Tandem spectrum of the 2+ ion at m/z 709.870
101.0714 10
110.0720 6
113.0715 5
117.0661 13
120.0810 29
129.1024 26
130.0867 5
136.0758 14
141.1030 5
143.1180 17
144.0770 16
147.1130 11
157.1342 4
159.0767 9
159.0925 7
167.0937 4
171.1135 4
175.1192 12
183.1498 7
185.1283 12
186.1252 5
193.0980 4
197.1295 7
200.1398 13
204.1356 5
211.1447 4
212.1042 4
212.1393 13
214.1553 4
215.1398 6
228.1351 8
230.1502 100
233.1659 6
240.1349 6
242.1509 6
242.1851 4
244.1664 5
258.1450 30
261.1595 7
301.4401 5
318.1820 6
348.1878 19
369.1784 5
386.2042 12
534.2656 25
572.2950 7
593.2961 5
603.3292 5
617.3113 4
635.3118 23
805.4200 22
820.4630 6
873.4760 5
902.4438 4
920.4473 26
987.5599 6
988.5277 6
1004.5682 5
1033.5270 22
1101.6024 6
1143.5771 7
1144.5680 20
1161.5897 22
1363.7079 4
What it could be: {"[Carbamidomethyl]-SIQLDGLTWGGSK": "55%", "anything else": "45%"}
Precursor neutral mass: 1417.725 Da
Fragment ions: 230.1502 a2; 258.1450 b2; 920.4473 y9; 129.1024 y1-H2O; 534.2656 y5; 635.3118 y6; 1033.5270 y10; 805.4200 y8; 1161.5897 y11; 1144.5680 y11-NH3; 348.1878 y4; 143.1180 int. GL-CO; 117.0661 a1; 386.2042 b3; 147.1130 y1; 101.0714 Q immonium; 1143.5771 y11-H2O; 572.2950 y11-H2O²⁺; 159.0925 W immonium; 197.1295 int. LT-H2O; 240.1349 b2-H2O; 242.1509 int. IQ; 215.1398 int. LT; 130.0867 y1-NH3; 369.1784 b3-NH3; 214.1553 int. IQ-CO; 171.1135 int. GL; 902.4438 y9-H2O

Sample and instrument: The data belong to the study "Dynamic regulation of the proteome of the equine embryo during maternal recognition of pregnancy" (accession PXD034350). The sample is from Equus caballus. Sample conditions: material: embryo (conceptus). Digestion protease: trypsin. Precursors were fragmented using HCD; instrument: Q Exactive HF.